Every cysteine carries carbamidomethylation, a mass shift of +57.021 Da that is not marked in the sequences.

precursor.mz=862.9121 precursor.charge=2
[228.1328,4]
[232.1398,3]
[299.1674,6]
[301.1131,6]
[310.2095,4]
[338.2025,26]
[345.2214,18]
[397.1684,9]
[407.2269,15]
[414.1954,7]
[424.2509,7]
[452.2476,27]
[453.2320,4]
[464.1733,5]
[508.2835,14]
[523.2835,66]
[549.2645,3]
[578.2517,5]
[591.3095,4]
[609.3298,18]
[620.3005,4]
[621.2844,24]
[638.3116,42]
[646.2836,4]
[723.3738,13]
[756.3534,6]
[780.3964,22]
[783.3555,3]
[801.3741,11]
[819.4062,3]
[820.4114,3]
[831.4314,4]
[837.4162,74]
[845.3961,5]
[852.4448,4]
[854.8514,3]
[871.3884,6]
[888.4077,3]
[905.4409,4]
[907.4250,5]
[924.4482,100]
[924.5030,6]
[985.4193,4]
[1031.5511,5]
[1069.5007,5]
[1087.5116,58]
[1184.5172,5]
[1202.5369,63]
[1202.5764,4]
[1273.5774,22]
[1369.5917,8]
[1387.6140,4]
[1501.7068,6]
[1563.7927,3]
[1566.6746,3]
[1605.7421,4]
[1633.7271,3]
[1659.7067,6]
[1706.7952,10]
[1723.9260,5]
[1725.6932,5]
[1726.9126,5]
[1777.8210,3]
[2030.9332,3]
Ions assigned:
ion	m/z
y2	232.1398
y3	345.2214
y4	508.2835
y5	609.3298
y6	723.3738
y7	780.3964
y8	837.4162
y9	924.4482
y10	1087.5116
y11	1202.5369
y12	1273.5774
y13	1387.6140
b3	338.2025
b4	452.2476
b5	523.2835
b6	638.3116
b7	801.3741
b8	888.4077
y8-H2O	819.4062
y9-NH3	907.4250
y10-H2O	1069.5007
y11-H2O	1184.5172
y13-H2O	1369.5917
b6-H2O	620.3005
b6-NH3	621.2844
b7-H2O	783.3555
b10-NH3	985.4193
a3	310.2095
a4	424.2509
internal LN	228.1328
internal LNA	299.1674
internal NAD	301.1131
internal LNAD	414.1954
internal NADY	464.1733
y8-H2O iso1	820.4114
Proposed peptide: [-17.0265]-QILNADYSGGNTYLGR (99%)
Calculated mass: 1723.8166 Da
Matched intensity: 83%
Cleavages seen: 12 of 15
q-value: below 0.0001
Measured neutral mass: 1723.810 Da
Residues the ladder does not order: Q1-L3, G15-R16

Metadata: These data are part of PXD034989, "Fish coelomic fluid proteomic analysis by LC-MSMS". Digestion enzyme: trypsin. Acquisition was done on timsTOF Pro.